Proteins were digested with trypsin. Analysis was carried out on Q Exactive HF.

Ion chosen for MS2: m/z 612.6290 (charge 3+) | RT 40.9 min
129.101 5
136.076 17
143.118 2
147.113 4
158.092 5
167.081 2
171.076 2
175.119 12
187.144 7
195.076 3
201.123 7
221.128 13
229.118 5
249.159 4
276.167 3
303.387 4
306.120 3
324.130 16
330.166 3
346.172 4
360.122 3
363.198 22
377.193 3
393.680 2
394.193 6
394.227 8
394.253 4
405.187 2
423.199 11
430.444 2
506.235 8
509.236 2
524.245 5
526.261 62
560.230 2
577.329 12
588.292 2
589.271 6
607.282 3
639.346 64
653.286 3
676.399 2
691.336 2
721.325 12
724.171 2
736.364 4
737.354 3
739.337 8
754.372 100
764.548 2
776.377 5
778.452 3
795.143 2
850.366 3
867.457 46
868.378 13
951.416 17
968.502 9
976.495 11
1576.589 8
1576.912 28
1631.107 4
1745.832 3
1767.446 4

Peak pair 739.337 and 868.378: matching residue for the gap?
The separation is 129.041, consistent with glutamate (E) at residue mass 129.043.

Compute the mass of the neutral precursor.
1834.865 Da, calculated as (m/z − 1.00728) × 3.

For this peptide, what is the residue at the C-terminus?
The residue is arginine (R).

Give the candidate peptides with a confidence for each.
EGHVTTNETLDLYSTR - 0.99

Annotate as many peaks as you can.
y6: 754.372
y5: 639.346
y4: 526.261
y7: 867.457
y3: 363.198
Imm-Y: 136.076
b9-H2O: 951.416
b3: 324.130
b8: 868.378
y1: 175.119
b7-H2O: 721.325
b4: 423.199
y8: 968.502
b7: 739.337
b5-H2O: 506.235
internal VT: 201.123
y1-NH3: 158.092
internal LD: 229.118
b5: 524.245
y3-NH3: 346.172
y6-H2O: 736.364
b3-H2O: 306.120
b6-H2O: 607.282
y2: 276.167
b8-H2O: 850.366
internal TLD: 330.166
b4-H2O: 405.187
y4-NH3: 509.236

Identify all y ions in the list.
y1, y2, y3, y4, y5, y6, y7 and y8.

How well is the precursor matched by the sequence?
The error is -2.5 ppm, given a calculated m/z of 612.6305.

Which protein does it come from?
26S proteasome regulatory subunit RPN3 (G4LV41), residues 317 to 332.